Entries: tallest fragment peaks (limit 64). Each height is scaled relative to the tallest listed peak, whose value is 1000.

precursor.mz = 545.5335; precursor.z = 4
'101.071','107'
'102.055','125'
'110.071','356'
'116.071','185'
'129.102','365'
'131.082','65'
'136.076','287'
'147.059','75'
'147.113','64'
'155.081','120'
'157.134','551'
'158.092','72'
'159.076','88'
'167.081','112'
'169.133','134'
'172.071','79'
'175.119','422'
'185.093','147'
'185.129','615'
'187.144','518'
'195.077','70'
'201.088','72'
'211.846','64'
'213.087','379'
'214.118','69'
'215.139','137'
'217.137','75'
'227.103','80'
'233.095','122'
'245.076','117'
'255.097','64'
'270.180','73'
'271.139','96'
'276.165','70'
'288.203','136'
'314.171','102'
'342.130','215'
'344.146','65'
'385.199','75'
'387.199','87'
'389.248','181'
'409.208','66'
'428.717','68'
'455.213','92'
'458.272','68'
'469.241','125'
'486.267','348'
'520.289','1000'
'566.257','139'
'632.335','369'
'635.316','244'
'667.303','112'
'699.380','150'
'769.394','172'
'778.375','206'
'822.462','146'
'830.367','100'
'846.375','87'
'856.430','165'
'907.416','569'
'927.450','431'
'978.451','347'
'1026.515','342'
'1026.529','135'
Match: SKGNVVNPDEIVASHGADTLR (very high)
Modifications: none; Calculated monoisotopic mass: 2178.1029 Da; Precursor error: +0.9 ppm; Matched intensity: 28%; Bonds covered: 10 of 20; Protein: Leucine--tRNA ligase (leuS, P36430); Location: 580-600; Taxon: Bacillus subtilis; Order not fixed by the main ion series: S1-N4, V6-N7, P8-I11, V12-A13, G16-D18
What each peak is: 175.119 -> y(1) | 632.335 -> y(6) | 110.071 -> imm H | 486.267 -> b(5) | 342.130 -> int PDE | 389.248 -> y(3) | 769.394 -> y(7) | 856.430 -> y(8) | 699.380 -> b(7) | 288.203 -> y(2) | 1026.529 -> y(10) | 102.055 -> imm E | 469.241 -> b(5)-17 | 271.139 -> int GNV | 455.213 -> int PDEI | 387.199 -> b(4) | 385.199 -> y(7)^2 | 158.092 -> y(1)-17 | 428.717 -> y(8)^2 | 458.272 -> a(5)

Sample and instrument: This sample is of Bacillus subtilis subsp. subtilis str. 168 origin. Conditions of this sample: strain: 168. Digested with trypsin. MS/MS acquired on Q Exactive.